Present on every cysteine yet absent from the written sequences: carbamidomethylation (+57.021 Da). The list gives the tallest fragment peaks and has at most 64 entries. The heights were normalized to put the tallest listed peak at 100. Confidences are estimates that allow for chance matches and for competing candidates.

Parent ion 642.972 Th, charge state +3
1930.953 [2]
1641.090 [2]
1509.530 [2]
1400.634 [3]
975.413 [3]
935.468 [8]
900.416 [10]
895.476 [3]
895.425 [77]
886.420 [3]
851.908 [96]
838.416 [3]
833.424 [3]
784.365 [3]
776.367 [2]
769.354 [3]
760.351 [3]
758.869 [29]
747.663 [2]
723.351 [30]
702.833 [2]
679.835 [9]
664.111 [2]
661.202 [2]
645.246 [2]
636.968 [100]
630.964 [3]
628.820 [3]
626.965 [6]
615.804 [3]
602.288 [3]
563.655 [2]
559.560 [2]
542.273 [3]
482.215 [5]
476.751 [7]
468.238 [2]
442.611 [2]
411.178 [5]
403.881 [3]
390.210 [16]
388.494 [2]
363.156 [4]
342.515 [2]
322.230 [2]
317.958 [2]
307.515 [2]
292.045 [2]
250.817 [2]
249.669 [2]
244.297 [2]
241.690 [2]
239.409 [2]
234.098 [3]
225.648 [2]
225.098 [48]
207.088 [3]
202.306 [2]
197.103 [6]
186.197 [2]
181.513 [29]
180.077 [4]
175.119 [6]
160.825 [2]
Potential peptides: {"HSWASAGFMPPRPDSAGR": "very strong, 99%"}
Modifications: none
Monoisotopic mass: 1925.8955 Da
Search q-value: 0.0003
Source protein: Uncharacterized protein (CHLRE_11g475600v5, A0A2K3D8B9)
Location: 1899-1916
Species: Chlamydomonas reinhardtii
Order not shown by the fragments: A6-G7, P10-R12, P13-D14, S15-G17
Peak annotations: y1 at 175.12, a2 at 197.10, b2-H2O at 207.09, b2 at 225.10, y4 at 390.21, b3 at 411.18, y9-NH3++ at 468.24, y9++ at 476.75, b4 at 482.22, y10++ at 542.27, y6 at 602.29, y11++ at 615.80, p-H2O+++ at 636.97, y13++ at 679.84, b13-H2O++ at 702.83, y14++ at 723.35, y15++ at 758.87, b14-H2O++ at 760.35, b14++ at 769.35, y8-NH3 at 838.42, y16++ at 851.91, y17-H2O++ at 886.42, y17++ at 895.43, y9-NH3 at 935.47, b9 at 975.41

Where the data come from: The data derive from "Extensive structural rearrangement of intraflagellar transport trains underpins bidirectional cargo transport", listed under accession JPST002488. Species: Chlamydomonas reinhardtii. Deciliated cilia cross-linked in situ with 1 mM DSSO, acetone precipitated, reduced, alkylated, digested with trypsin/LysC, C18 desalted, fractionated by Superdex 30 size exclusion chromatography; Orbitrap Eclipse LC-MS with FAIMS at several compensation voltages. Recorded for this sample: strain: CC-4422 (dhc1b-3, mt+); genotype: dhc1b-3 temperature-sensitive dynein-2 heavy chain mutant; material: cilia; treatment: 34 °C for 10 hours, in situ DSSO cross-linking; medium: Tris-acetate-phosphate (TAP); extract: DSSO cross-linked peptides, size exclusion chromatography fraction; fraction: SEC B12. Protein digestion was performed with trypsin. The spectra were recorded on Orbitrap Eclipse.